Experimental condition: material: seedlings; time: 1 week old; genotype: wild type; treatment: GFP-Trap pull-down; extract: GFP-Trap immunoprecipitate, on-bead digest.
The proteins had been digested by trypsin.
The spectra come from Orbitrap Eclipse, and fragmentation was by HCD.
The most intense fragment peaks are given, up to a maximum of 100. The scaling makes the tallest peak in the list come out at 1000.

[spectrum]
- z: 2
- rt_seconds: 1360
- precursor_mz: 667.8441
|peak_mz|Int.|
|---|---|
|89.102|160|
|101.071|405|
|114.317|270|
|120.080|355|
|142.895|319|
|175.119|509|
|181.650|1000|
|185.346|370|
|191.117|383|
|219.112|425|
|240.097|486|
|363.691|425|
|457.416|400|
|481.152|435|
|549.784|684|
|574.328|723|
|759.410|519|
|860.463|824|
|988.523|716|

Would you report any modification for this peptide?
No.

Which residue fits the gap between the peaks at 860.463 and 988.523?
Delta = 128.060; match: glutamine (Q) (residue mass 128.059).

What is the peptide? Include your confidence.
FAQQTNAGQLTR
Match confidence: 99%

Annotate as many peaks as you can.
101.071 Q immonium; 120.080 F immonium; 175.119 y1; 191.117 a2; 219.112 b2; 549.784 y10-H2O++; 574.328 y5; 759.410 y7; 860.463 y8; 988.523 y9

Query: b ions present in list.
b2.

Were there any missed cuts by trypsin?
No missed cleavages.

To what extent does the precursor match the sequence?
By calculation the m/z is 667.8442, which means an error of -0.2 ppm.